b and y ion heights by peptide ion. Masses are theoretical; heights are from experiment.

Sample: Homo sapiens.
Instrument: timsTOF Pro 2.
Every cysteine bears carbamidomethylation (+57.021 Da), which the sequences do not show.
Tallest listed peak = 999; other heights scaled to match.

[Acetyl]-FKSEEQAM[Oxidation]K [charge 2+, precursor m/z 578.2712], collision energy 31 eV
751.3291|999 (y6);
294.1482|972 (y2);
405.2133|573 (b3);
862.3941|480 (b7);
622.2865|160 (y5)

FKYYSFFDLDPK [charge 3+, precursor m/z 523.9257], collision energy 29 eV
244.1656|999 (y2);
734.3719|725 (y6);
587.3035|630 (y5);
439.2340|500 (b3);
689.3293|440 (b5);
492.2367|357 (b7^2)

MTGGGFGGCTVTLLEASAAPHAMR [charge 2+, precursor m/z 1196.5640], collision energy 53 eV
611.3082|999 (y5);
514.2555|708 (y4);
825.3018|670 (b9);
682.3453|658 (y6);
1040.4941|632 (y10);
1352.6337|582 (b14);
911.4516|519 (y9);
1567.8260|405 (y15);
1266.6624|291 (y12);
840.4145|278 (y8);
1367.7100|278 (y13);
1481.6763|152 (b15);
753.3824|139 (y7);
1126.4656|139 (b12);
1153.5782|139 (y11);
1239.5497|139 (b13);
377.1966|126 (y3);
665.2712|126 (b8);
926.3495|126 (b10)

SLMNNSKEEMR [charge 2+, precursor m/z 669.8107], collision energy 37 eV
564.2446|999 (y4);
306.1594|657 (y2);
1007.4575|547 (y8);
692.3396|465 (y5);
893.4146|301 (y7);
1138.4979|287 (y9);
779.3716|150 (y6)

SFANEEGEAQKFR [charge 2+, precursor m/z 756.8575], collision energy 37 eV
649.3780|999 (y5);
835.4421|895 (y7);
235.1077|865 (b2);
322.1874|865 (y2);
578.3409|835 (y4);
450.2823|760 (y3);
678.2729|597 (b6);
420.1878|552 (b4);
964.4847|432 (y8);
306.1448|328 (b3);
864.3370|313 (b8);
735.2944|194 (b7);
549.2303|164 (b5);
1093.5272|164 (y9);
1207.5702|164 (y10)

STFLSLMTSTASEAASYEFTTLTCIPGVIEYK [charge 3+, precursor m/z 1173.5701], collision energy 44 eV
449.2395|999 (b4);
1078.5602|741 (y9);
552.3028|698 (y4);
805.4454|601 (y7);
1435.6774|516 (y26^2);
1179.6078|505 (y10);
1292.6919|440 (y11);
918.5295|344 (y8);
1227.5925|344 (b12);
1276.1173|269 (y23^2);
310.1761|226 (y2);
439.2187|140 (y3);
649.3555|118 (b6);
536.2715|107 (b5)

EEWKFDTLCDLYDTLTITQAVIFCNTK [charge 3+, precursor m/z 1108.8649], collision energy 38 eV
1272.1041|999 (b21^2);
522.2341|973 (y4);
1049.4939|841 (b8);
881.4550|657 (y7);
782.3865|289 (y6);
1072.4983|289 (b17^2);
1395.7301|289 (y12);
1328.6462|263 (b22^2)

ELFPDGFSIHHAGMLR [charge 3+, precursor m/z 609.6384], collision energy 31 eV
511.2716|999 (y9^2);
670.8300|941 (y12^2);
487.2551|666 (b4);
342.6841|533 (y6^2);
1225.6259|508 (y11);
411.2136|491 (y7^2);
584.8058|458 (y10^2);
613.3166|458 (y11^2);
719.3564|366 (y13^2);
792.8906|300 (y14^2);
684.3610|283 (y6);
821.4199|266 (y7);
547.3021|241 (y5);
1280.6058|241 (b11);
476.2650|216 (y4);
1021.5360|200 (y9);
1340.6528|191 (y12)

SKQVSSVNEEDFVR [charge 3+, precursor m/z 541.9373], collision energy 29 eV
794.3679|999 (y6);
716.3937|758 (b7);
536.2827|746 (y4);
415.7220|551 (b8^2);
421.2558|482 (y3);
665.3253|253 (y5);
908.4108|138 (y7);
530.2933|126 (b5)

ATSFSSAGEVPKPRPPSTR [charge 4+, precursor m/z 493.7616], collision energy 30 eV
783.4233|999 (y15^2);
518.3065|892 (y9^2);
632.3621|827 (y11^2);
660.8727|817 (y12^2);
756.8939|462 (b15^2);
405.7327|398 (y7^2);
739.9073|311 (y14^2);
557.3042|247 (y5);
276.1666|107 (y2)

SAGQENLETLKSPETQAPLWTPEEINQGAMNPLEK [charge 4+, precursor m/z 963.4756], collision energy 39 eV
486.2922|999 (y4);
586.3013|644 (b11^2);
672.3348|540 (y12^2);
1034.0144|488 (y18^2);
600.3351|422 (y5);
389.2395|414 (y3);
793.3889|414 (b15^2);
1133.5623|400 (y20^2);
1171.5953|355 (b11);
401.7100|348 (y7^2);
1141.5686|348 (b21^2);
473.1991|340 (b5);
551.2715|289 (y10^2);
731.3756|289 (y6);
835.9064|281 (y15^2);
785.3825|244 (y14^2);
1254.6163|244 (b23^2);
629.8173|215 (b12^2);
1101.5358|207 (y10);
1319.1376|192 (b24^2);
587.2420|170 (b6);
892.9367|170 (b17^2);
1569.7577|170 (y14);
1091.0448|148 (b20^2);
802.4128|89 (y7);
998.0051|81 (b19^2);
1190.0950|81 (b22^2);
1375.6796|81 (b25^2);
859.4342|74 (y8);
1258.6273|74 (b12)

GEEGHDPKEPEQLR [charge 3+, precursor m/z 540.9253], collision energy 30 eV
642.3569|999 (y5);
625.2213|988 (b6);
450.2509|864 (y7^2);
416.2616|640 (y3);
498.7773|550 (y8^2);
771.3995|438 (y6);
545.3042|370 (y4);
996.5472|370 (y8);
603.2571|359 (b11^2);
510.1943|303 (b5);
556.2908|236 (y9^2);
653.3309|236 (y11^2)